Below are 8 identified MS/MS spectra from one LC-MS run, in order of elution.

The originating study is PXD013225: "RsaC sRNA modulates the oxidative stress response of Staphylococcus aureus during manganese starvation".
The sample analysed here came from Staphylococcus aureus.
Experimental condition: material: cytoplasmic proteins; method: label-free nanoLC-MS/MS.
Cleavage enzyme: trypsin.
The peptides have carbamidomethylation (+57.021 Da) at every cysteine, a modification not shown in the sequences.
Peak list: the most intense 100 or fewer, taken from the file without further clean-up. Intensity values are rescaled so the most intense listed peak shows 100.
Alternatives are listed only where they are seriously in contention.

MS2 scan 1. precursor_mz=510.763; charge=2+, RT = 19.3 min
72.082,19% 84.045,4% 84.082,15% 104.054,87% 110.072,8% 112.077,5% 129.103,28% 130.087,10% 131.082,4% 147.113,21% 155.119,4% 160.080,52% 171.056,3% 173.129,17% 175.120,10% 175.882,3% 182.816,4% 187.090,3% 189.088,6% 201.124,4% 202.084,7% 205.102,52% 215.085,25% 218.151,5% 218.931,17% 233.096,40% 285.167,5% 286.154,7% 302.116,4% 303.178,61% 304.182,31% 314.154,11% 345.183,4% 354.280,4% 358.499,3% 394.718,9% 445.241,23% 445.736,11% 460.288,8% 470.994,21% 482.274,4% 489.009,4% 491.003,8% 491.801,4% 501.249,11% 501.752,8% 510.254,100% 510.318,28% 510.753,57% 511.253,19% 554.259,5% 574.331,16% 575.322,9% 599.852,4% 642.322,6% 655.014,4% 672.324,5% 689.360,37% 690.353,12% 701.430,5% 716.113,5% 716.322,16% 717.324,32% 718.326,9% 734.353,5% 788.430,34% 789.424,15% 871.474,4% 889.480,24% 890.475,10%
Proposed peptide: MTVDNNKAK [almost certain]
Share of listed intensity explained: 41% | Backbone bonds with an ion: 7 of 8 | Order taken from the database: N6-K7
Peak assignments: y1+ at 147.113, y2+ at 218.151, y4+ at 460.288, y5+ at 574.331, y6+ at 689.360, y6++ at 345.183, y7+ at 788.430, y7++ at 394.718, y8+ at 889.480, y8++ at 445.241, b2+ at 233.096, y1-H2O+ at 129.103, y1-NH3+ at 130.087, y2-NH3+ at 201.124, y6-NH3+ at 672.324, y8-H2O+ at 871.474, b2-H2O+ at 215.085, b3-H2O+ at 314.154, a2+ at 205.102, imm(V) at 72.082, imm(K-NH3) at 84.082, imm(M) at 104.054

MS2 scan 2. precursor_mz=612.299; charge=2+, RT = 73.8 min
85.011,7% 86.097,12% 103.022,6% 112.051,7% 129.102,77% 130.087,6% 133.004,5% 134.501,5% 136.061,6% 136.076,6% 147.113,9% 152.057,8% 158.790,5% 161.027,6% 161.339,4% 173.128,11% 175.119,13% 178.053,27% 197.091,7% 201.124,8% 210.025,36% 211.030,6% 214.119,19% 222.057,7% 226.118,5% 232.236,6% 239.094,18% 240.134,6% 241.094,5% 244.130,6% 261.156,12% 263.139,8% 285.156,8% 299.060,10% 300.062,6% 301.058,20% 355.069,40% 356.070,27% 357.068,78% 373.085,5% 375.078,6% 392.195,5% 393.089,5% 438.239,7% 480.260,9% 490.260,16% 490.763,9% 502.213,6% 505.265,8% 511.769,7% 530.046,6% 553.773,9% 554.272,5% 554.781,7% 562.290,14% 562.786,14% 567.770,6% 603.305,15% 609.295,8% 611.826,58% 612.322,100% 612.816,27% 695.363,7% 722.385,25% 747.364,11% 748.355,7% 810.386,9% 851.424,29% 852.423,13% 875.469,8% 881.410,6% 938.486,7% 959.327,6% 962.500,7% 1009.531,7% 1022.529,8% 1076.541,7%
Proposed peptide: DEKELETGFR [almost certain]
Share of listed intensity explained: 15% | Backbone bonds with an ion: 6 of 9 | Order taken from the database: D1-E2, T7-F9
Peak assignments: y1+ at 175.119, y4+ at 480.260, y5+ at 609.295, y6+ at 722.385, y7+ at 851.424, y8++ at 490.260, b4+ at 502.213, y8-NH3+ at 962.500, precursor-H2O++ at 603.305, imm(L/I) at 86.097, y8++ isotope at 490.763, y7+ isotope at 852.423

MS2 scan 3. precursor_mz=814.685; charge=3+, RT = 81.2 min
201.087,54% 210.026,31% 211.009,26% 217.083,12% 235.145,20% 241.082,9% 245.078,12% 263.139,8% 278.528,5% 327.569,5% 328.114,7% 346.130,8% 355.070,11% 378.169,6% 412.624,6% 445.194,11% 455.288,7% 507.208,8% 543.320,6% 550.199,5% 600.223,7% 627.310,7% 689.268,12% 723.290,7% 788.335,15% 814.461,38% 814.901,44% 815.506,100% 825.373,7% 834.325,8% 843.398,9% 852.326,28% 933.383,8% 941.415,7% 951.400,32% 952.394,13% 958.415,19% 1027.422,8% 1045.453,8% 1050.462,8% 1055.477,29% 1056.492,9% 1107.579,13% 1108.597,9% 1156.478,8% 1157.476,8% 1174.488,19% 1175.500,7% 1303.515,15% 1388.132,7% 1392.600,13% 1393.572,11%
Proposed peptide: VYDETDEVVPDKNATSEDSEEA [highly likely]
Share of listed intensity explained: 28% | Backbone bonds with an ion: 8 of 21 | Order taken from the database: V1-Y2, T5-D6, P10-E17, D18-A22
Peak assignments: y5+ at 550.199, y13+ at 1392.600, b2+ at 263.139, b3+ at 378.169, b4+ at 507.208, b6+ at 723.290, b7+ at 852.326, b8+ at 951.400, b9+ at 1050.462, y2-H2O+ at 201.087, b7-H2O+ at 834.325, b8-H2O+ at 933.383, a2+ at 235.145, internal TDEV at 445.194, internal PDKNAT at 627.310

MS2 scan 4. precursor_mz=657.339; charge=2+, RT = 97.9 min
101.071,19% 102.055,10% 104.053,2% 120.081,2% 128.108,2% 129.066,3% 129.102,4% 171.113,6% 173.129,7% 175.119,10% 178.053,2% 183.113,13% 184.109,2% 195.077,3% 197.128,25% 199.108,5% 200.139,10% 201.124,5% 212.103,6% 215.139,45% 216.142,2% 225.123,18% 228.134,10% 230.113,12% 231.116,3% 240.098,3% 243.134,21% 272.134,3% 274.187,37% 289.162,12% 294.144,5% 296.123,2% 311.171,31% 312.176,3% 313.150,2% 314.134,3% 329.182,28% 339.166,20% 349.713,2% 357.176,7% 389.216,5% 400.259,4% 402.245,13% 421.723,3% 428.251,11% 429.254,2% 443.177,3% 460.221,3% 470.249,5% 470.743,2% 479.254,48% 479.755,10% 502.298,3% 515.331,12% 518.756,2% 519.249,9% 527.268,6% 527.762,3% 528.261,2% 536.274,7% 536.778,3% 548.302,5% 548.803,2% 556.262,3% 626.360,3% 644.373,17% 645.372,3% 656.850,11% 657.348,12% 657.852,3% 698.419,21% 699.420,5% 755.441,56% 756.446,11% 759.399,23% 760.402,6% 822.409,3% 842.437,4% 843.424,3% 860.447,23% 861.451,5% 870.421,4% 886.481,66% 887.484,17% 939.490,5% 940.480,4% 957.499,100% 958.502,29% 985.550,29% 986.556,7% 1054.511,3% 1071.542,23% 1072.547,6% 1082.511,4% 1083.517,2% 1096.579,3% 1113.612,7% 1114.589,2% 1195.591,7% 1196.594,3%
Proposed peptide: ELNPTDELLNR [almost certain]
Share of listed intensity explained: 54% | Backbone bonds with an ion: 9 of 10 | Order taken from the database: E1-L2
Peak assignments: y1+ at 175.119, y2+ at 289.162, y3+ at 402.245, y4+ at 515.331, y5+ at 644.373, y6+ at 759.399, y7+ at 860.447, y8+ at 957.499, y8++ at 479.254, y9+ at 1071.542, y9++ at 536.274, b2+ at 243.134, b3+ at 357.176, y2-NH3+ at 272.134, y5-H2O+ at 626.360, y7-H2O+ at 842.437, y7-NH3+ at 843.424, y7-H2O++ at 421.723, y8-H2O+ at 939.490, y8-NH3+ at 940.480, y8-H2O++ at 470.249, y8-NH3++ at 470.743, y9-NH3+ at 1054.511, y9-H2O++ at 527.268, y9-NH3++ at 527.762, b2-H2O+ at 225.123, b3-H2O+ at 339.166, a1+ at 102.055, a2+ at 215.139, a3+ at 329.182, internal PT-CO at 171.113, internal NP-CO at 184.109, internal PT at 199.108, internal LN-CO at 200.139, internal NP at 212.103, internal LN at 228.134, internal PTD-H2O at 296.123, internal NPT at 313.150, internal PTD at 314.134, internal PTDE at 443.177, internal PTDEL at 556.262, a2+ isotope at 216.142, y8++ isotope at 479.755, y9-NH3++ isotope at 528.261, y9++ isotope at 536.778, y5+ isotope at 645.372, y6+ isotope at 760.402, y7+ isotope at 861.451, y8+ isotope at 958.502, y9+ isotope at 1072.547
Likely also present: VTQVMGPVIDVR, charge 2, m/z 657.37; its peaks: b2+ at 201.124, y2+ at 274.187, y3+ at 389.216, b4+ at 428.251, y4+ at 502.298, y6+ at 698.419, y7+ at 755.441, y8+ at 886.481, y9+ at 985.550, y10+ at 1113.612

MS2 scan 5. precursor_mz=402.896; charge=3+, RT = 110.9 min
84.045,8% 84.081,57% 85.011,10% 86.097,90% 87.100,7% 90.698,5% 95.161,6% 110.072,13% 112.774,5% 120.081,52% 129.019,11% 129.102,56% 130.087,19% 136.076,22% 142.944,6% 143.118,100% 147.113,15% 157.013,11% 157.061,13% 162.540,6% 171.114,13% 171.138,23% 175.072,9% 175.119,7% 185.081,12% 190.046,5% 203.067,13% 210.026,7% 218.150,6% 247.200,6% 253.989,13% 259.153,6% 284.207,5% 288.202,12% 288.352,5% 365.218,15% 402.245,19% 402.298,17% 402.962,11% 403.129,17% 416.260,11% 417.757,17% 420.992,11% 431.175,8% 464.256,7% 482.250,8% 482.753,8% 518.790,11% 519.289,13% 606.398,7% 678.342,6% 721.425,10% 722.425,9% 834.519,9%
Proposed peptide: GISDLDLKFAK [almost certain]
Share of listed intensity explained: 62% | Backbone bonds with an ion: 7 of 10 | Order taken from the database: G1-I2, S3-D4, L7-K8
Peak assignments: y1+ at 147.113, y2+ at 218.150, y3+ at 365.218, y5+ at 606.398, y6+ at 721.425, y7+ at 834.519, y7++ at 417.757, y9++ at 518.790, b2+ at 171.114, y1-H2O+ at 129.102, y1-NH3+ at 130.087, a2+ at 143.118, internal SD-CO at 175.072, internal SD at 203.067, internal SDLD at 431.175, imm(K-NH3) at 84.081, imm(L/I) at 86.097, imm(F) at 120.081, imm(L/I) isotope at 87.100, y9++ isotope at 519.289, y6+ isotope at 722.425

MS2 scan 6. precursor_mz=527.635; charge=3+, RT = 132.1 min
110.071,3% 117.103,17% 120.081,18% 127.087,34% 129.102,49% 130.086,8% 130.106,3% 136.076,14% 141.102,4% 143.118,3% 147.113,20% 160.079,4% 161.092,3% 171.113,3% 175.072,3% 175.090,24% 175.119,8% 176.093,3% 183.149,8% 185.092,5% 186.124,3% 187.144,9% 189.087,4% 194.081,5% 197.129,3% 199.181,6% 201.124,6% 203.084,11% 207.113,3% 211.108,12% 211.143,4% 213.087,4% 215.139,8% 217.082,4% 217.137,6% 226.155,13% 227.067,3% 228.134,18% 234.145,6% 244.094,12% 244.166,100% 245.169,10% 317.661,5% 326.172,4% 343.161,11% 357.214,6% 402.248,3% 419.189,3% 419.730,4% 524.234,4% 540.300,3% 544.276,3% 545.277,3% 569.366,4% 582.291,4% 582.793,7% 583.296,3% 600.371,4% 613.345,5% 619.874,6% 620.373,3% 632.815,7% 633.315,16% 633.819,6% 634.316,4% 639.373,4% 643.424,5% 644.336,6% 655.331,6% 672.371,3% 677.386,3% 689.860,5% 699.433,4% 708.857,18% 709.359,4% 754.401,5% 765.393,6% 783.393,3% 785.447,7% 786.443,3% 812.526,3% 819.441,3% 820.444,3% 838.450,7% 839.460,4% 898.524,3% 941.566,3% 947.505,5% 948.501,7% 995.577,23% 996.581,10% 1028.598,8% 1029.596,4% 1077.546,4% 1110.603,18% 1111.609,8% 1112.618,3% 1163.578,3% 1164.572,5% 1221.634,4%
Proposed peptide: VQDPLSELVKIDPK [almost certain]
Share of listed intensity explained: 37% | Backbone bonds with an ion: 8 of 13 | Order taken from the database: V1-Q2, P4-L5, L8-V9, K10-D12
Peak assignments: y1+ at 147.113, y2+ at 244.166, y5+ at 600.371, y7+ at 812.526, y8+ at 941.566, y9+ at 1028.598, y11++ at 619.874, y12++ at 677.386, b2+ at 228.134, b3+ at 343.161, y1-H2O+ at 129.102, y1-NH3+ at 130.086, y2-H2O+ at 226.155, b2-NH3+ at 211.108, internal DPL at 326.172, internal KID at 357.214, internal PLSEL at 540.300, internal PLSELV at 639.373, y1-H2O+ isotope at 130.106, y2+ isotope at 245.169, y11++ isotope at 620.373, y9+ isotope at 1029.596

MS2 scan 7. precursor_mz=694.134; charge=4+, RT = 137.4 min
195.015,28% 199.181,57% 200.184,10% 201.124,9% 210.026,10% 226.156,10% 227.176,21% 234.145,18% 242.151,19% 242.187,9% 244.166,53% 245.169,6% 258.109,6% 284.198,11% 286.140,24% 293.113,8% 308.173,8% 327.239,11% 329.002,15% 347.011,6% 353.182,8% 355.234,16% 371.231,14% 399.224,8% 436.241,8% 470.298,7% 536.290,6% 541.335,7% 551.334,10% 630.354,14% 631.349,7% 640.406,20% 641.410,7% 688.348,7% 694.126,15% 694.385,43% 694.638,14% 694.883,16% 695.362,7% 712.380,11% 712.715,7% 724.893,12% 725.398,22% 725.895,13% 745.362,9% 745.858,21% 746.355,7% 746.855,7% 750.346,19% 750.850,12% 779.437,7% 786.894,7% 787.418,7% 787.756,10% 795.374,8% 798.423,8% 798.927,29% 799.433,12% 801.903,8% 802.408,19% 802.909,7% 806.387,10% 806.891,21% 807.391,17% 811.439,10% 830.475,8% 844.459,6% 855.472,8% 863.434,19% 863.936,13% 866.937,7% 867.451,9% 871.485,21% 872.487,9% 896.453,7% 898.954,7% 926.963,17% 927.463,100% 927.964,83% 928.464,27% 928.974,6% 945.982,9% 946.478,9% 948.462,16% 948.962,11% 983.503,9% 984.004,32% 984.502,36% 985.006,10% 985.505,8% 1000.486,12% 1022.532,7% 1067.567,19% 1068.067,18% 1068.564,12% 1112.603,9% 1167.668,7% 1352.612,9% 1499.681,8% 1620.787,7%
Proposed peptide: VADIKIPTSEIKNITQDQDIHAVPK [almost certain]
Share of listed intensity explained: 16% | Backbone bonds with an ion: 9 of 24 | Order taken from the database: V1-D3, K5-I6, P7-I11, K12-Q16, D17-Q18, D19-I20, A22-V23, P24-K25
Peak assignments: y2+ at 244.166, y5+ at 551.334, y7+ at 779.437, y9+ at 1022.532, y14+++ at 536.290, y19++ at 1067.567, b3+ at 286.140, b4+ at 399.224, b6+ at 640.406, b11+ at 1167.668, b21+++ at 787.418, y2-H2O+ at 226.156, a4+ at 371.231, y2+ isotope at 245.169, b6+ isotope at 641.410, b21+++ isotope at 787.756, y19++ isotope at 1068.067, y19++ 2nd isotope at 1068.564

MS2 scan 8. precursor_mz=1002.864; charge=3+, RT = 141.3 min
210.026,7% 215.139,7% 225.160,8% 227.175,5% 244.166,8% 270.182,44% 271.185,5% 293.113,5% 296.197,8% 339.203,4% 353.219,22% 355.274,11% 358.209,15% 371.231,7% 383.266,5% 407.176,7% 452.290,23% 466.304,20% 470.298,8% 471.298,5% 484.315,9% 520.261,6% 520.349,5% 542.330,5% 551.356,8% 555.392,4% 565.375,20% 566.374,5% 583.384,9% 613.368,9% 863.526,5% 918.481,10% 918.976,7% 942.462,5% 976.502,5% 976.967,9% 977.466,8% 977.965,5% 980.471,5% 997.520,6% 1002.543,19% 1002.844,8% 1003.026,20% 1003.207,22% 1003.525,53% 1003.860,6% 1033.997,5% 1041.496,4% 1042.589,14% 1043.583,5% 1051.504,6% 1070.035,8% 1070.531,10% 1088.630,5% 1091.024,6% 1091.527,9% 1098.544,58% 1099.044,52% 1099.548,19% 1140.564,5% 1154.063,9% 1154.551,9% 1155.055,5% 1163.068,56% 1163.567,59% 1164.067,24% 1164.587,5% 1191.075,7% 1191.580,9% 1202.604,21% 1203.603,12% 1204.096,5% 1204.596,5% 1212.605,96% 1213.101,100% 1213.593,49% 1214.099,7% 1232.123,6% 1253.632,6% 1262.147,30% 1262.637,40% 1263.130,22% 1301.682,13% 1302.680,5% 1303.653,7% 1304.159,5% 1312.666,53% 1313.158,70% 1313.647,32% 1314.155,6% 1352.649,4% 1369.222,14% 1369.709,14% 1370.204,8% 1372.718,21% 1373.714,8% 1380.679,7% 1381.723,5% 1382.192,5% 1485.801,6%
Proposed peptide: IGVLTVVEGSTDEEAARDVAMHIAAINPK [highly likely]
Share of listed intensity explained: 59% | Backbone bonds with an ion: 13 of 28 | Order taken from the database: I1-V3, S10-D12, E13-M21, H22-I23, A25-I26, P28-K29
Peak assignments: y2+ at 244.166, y3+ at 358.209, y5+ at 542.330, y6+ at 613.368, y8+ at 863.526, y17++ at 918.481, y20++ at 1070.035, y21++ at 1098.544, y22++ at 1163.068, y23++ at 1212.605, y24++ at 1262.147, y25++ at 1312.666, b3+ at 270.182, b4+ at 383.266, b5+ at 484.315, b6+ at 583.384, b27++ at 1382.192, y22-H2O++ at 1154.063, y24-NH3++ at 1253.632, y25-H2O++ at 1303.653, b5-H2O+ at 466.304, b6-H2O+ at 565.375, a4+ at 355.274, a6+ at 555.392, internal LT at 215.139, internal GVLT at 371.231, b3+ isotope at 271.185, b6-H2O+ isotope at 566.374, y17++ isotope at 918.976, y20++ isotope at 1070.531, y21++ isotope at 1099.044, y21++ 2nd isotope at 1099.548, y22++ isotope at 1163.567, y22++ 2nd isotope at 1164.067, y23++ isotope at 1213.101, y23++ 2nd isotope at 1213.593, y23++ 3rd isotope at 1214.099, y25-H2O++ isotope at 1304.159, y25++ isotope at 1313.158